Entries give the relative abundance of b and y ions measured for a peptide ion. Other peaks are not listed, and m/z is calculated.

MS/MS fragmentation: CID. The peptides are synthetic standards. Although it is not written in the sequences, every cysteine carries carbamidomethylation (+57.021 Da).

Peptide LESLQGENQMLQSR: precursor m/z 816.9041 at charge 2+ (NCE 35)
```
1062.4996  100 "y9"
876.4356  36 "y7"
503.2936  35 "y4"
1190.5582  34 "y10"
695.8408  31 "y12²⁺"
390.2096  27 "y3"
634.3341  27 "y5"
762.3927  21 "y6"
1243.5988  21 "b11"
1371.6573  18 "b12"
652.3248  15 "y11²⁺"
1130.5146  15 "b10"
571.3086  14 "b5"
757.3727  14 "b7"
262.1510  13 "y2"
1005.4782  13 "y8"
999.4742  12 "b9"
595.7828  9 "y10²⁺"
443.2500  7 "b4"
871.4156  7 "b8"
1390.6743  7 "y12"
1458.6893  7 "b13"
760.3621  5 "y13²⁺"
1303.6423  5 "y11"
330.1660  4 "b3"
628.3301  4 "b6"
243.1339  2 "b2"
531.7535  2 "y9²⁺"
```

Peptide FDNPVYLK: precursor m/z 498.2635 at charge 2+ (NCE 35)
```
733.4243  100 "y6"
619.3813  76 "y5"
263.1026  50 "b2"
377.1456  22 "b3"
423.2602  21 "y3"
848.4512  18 "y7"
849.4141  13 "b7"
367.2158  11 "y6²⁺"
260.1969  9 "y2"
573.2667  6 "b5"
736.3301  6 "b6"
424.7292  5 "y7²⁺"
522.3286  4 "y4"
147.1128  3 "y1"
261.6679  2 "y4²⁺"
310.1943  2 "y5²⁺"
474.1983  2 "b4"
```

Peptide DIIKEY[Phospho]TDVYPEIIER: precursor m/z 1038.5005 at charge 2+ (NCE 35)
```
756.4250  100 "y6"
919.4883  88 "y7"
867.9030  63 "y13²⁺"
1018.5568  38 "y8"
1320.5759  38 "b10"
980.9870  32 "y15²⁺"
1477.6610  29 "y11"
1157.5126  28 "b9"
924.4449  25 "y14²⁺"
1234.6313  24 "y10"
599.3399  21 "b5"
1133.5837  18 "y9"
1606.7036  17 "y12"
1058.4442  15 "b8"
530.3297  10 "y4"
842.3696  10 "b6"
417.2456  8 "y3"
1901.8820  7 "b15"
1659.7554  6 "b13"
617.8193  5 "y10²⁺"
943.4172  5 "b7"
1546.6713  5 "b12"
1734.7986  4 "y13"
1772.8394  4 "b14"
739.3342  3 "y11²⁺"
830.3813  3 "b13²⁺"
304.1616  2 "y2"
470.2973  2 "b4"
659.3723  2 "y5"
660.7916  2 "b10²⁺"
951.4446  2 "b15²⁺"
1417.6287  2 "b11"
342.2024  1 "b3"
```

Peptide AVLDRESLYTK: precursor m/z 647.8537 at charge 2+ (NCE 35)
```
1047.5470  100 "b9"
884.4836  68 "b8"
448.7455  45 "y7²⁺"
1148.5946  41 "b10"
562.8010  36 "y9²⁺"
248.1605  29 "y2"
411.2238  27 "y3"
896.4836  19 "y7"
611.3399  16 "y5"
684.3675  16 "b6"
771.3995  15 "b7"
1124.5946  15 "y9"
612.3351  13 "y10²⁺"
524.3079  9 "y4"
555.3250  8 "b5"
574.8010  8 "b10²⁺"
1011.5106  8 "y8"
740.3825  6 "y6"
506.2589  4 "y8²⁺"
399.2238  3 "b4"
284.1969  1 "b3"
```

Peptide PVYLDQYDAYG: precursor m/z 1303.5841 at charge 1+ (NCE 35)
```
994.4517  100 "b8"
1065.4888  100 "b9"
588.3028  69 "b5"
1228.5521  52 "b10"
716.2886  40 "y6"
879.4247  40 "b7"
473.2758  21 "b4"
944.3996  6 "y8"
1107.4629  4 "y9"
1206.5314  4 "y10"
```

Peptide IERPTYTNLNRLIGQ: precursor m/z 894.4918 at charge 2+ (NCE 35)
```
773.4285  100 "y13²⁺"
1389.7485  80 "y12"
821.4572  32 "b14²⁺"
679.8624  24 "b11²⁺"
399.2350  21 "b3"
1028.5847  15 "y9"
792.9465  12 "b13²⁺"
700.4100  11 "y6"
1088.5735  11 "b9"
736.4044  10 "b12²⁺"
813.4941  10 "y7"
927.5370  9 "y8"
975.4894  9 "b8"
1191.6481  9 "y10"
1202.6165  8 "b10"
760.3988  6 "b6"
861.4465  5 "b7"
586.3671  4 "y5"
837.9497  4 "y14²⁺"
1292.6957  4 "y11"
544.7904  3 "b9²⁺"
597.3355  3 "b5"
601.8118  2 "b10²⁺"
695.3779  2 "y12²⁺"
488.2484  1 "b8²⁺"
514.7960  1 "y9²⁺"
```

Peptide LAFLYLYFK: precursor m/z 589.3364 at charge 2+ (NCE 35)
```
993.5444  100 "y7"
733.3920  91 "y5"
497.2758  63 "y7²⁺"
846.4760  38 "y6"
570.3286  28 "y4"
332.1969  27 "b3"
457.2445  26 "y3"
445.2809  23 "b4"
721.4283  20 "b6"
294.1812  19 "y2"
185.1284  13 "b2"
608.3442  10 "b5"
884.4916  10 "b7"
532.7944  9 "y8²⁺"
1064.5815  9 "y8"
1031.5601  7 "b8"
423.7416  2 "y6²⁺"
367.1996  1 "y5²⁺"
```

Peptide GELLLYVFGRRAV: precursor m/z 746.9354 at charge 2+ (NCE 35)
```
653.9033  100 "y11²⁺"
688.3959  100 "b12²⁺"
652.8773  50 "b11²⁺"
540.8193  29 "y9²⁺"
689.3868  29 "b6"
935.5237  29 "b8"
300.1554  21 "b3"
788.4553  21 "b7"
413.2395  17 "b4"
705.4155  12 "y6"
967.5472  12 "y8"
345.2245  8 "y3"
484.2773  8 "y8²⁺"
526.3235  8 "b5"
558.3470  8 "y5"
574.8268  8 "b10²⁺"
597.3613  8 "y10²⁺"
804.4839  8 "y7"
1148.6462  8 "b10"
718.4246  4 "y12²⁺"
1080.6312  4 "y9"
```

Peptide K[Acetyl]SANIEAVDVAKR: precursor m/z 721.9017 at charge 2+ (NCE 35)
```
887.4945  100 "y8"
758.4519  47 "y7"
588.3464  40 "y5"
473.3195  38 "y4"
1000.5786  29 "y9"
556.3090  26 "b5"
1114.6215  26 "y10"
593.3329  25 "y11²⁺"
687.4148  25 "y6"
1185.6586  22 "y11"
970.4840  17 "b9"
443.2249  14 "b4"
374.2510  13 "y3"
636.8489  11 "y12²⁺"
685.3515  10 "b6"
329.1819  7 "b3"
855.4570  7 "b8"
1272.6907  7 "y12"
258.1448  6 "b2"
557.8144  5 "y10²⁺"
756.3887  5 "b7"
303.2139  4 "y2"
1069.5524  4 "b10"
1140.5895  4 "b11"
444.2509  3 "y8²⁺"
570.7984  3 "b11²⁺"
634.8459  3 "b12²⁺"
1268.6844  3 "b12"
500.7929  1 "y9²⁺"
```

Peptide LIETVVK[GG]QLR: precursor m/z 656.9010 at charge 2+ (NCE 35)
```
757.4679  100 "y5"
543.8170  35 "y8²⁺"
416.2616  31 "y3"
957.5840  29 "y7"
1086.6266  26 "y8"
856.5363  22 "y6"
600.3589  18 "y9²⁺"
1138.6830  15 "b9"
556.3341  14 "b5"
897.5404  13 "b7"
227.1754  10 "b2"
288.2030  10 "y2"
457.2657  8 "b4"
356.2180  7 "b3"
1025.5990  6 "b8"
428.7718  5 "y6²⁺"
479.2956  4 "y7²⁺"
379.2376  3 "y5²⁺"
569.8452  1 "b9²⁺"
```

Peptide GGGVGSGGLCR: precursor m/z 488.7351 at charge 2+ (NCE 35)
```
706.3301  100 "y7"
562.2766  32 "y5"
271.1401  23 "b4"
649.3086  23 "y6"
505.2551  13 "y4"
431.7136  11 "y9²⁺"
403.2029  10 "y8²⁺"
335.1496  8 "y2"
328.1616  7 "b5"
415.1936  6 "b6"
448.2337  4 "y3"
172.0717  3 "b3"
175.1190  3 "y1"
472.2150  3 "b7"
460.2244  2 "y10²⁺"
642.3206  2 "b9"
802.3512  2 "b10"
353.6687  1 "y7²⁺"
```

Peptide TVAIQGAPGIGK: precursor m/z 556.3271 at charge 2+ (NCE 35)
```
599.3511  100 "y7"
727.4097  79 "y8"
911.5309  59 "y10"
471.2926  58 "y5"
456.2691  37 "y10²⁺"
513.3031  36 "b5"
272.1605  31 "b3"
542.3297  30 "y6"
908.5200  30 "b10"
385.2445  29 "b4"
641.3617  21 "b7"
840.4938  21 "y9"
201.1234  20 "b2"
204.1343  18 "y2"
364.2085  15 "y8²⁺"
965.5414  13 "b11"
420.7505  10 "y9²⁺"
505.8033  5 "y11²⁺"
317.2183  4 "y3"
570.3246  4 "b6"
738.4145  4 "b8"
374.2398  3 "y4"
795.4359  3 "b9"
300.1792  2 "y7²⁺"
```

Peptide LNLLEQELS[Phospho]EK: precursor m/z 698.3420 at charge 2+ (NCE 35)
```
1055.4657  100 "y8"
443.1537  98 "y3"
341.2183  96 "b3"
942.3816  87 "y7"
583.3450  65 "b5"
1168.5497  59 "y9"
228.1343  55 "b2"
641.8000  46 "y10²⁺"
953.5302  44 "b8"
454.3024  38 "b4"
584.7785  31 "y9²⁺"
813.3390  24 "y6"
556.2378  23 "y4"
840.4462  22 "b7"
685.2804  20 "y5"
711.4036  14 "b6"
528.2365  13 "y8²⁺"
276.1554  9 "y2"
471.6944  7 "y7²⁺"
1249.5712  5 "b10"
343.1439  4 "y5²⁺"
407.1731  3 "y6²⁺"
1282.5927  3 "y10"
1120.5286  2 "b9"
```